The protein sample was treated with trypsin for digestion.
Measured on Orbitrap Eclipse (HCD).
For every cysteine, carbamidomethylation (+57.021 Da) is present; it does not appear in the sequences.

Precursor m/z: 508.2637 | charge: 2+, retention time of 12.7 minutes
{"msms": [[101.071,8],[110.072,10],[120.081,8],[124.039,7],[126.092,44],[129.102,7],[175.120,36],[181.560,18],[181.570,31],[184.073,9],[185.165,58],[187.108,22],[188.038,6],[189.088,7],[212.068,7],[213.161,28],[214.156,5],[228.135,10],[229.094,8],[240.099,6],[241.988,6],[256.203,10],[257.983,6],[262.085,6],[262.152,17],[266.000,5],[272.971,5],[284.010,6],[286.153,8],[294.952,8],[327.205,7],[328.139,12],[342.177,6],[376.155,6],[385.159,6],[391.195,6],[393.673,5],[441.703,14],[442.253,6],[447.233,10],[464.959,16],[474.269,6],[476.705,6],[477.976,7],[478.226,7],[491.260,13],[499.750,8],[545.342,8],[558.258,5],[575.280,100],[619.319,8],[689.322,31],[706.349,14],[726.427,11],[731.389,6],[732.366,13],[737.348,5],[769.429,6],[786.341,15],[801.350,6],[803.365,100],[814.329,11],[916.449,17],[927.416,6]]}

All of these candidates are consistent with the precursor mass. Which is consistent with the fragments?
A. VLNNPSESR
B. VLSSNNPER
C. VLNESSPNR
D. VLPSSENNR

A, namely VLNNPSESR. b and y ions matched in the spectrum: 10 for A, 4 for B, 6 for C and 4 for D.

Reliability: 99%
Ion assignments: 803.365 -> y7+; 575.280 -> y5+; 185.165 -> a2+; 175.120 -> y1+; 689.322 -> y6+; 213.161 -> b2+; 916.449 -> y8+; 262.152 -> y2+; 786.341 -> y7-NH3+; 228.135 -> internal LN; 229.094 -> internal NN; 499.750 -> parent-NH3++; 478.226 -> y4+; 327.205 -> b3+; 391.195 -> y3+; 342.177 -> internal LNN; 558.258 -> y5-NH3+; 393.673 -> y7-NH3++; 737.348 -> b7-NH3+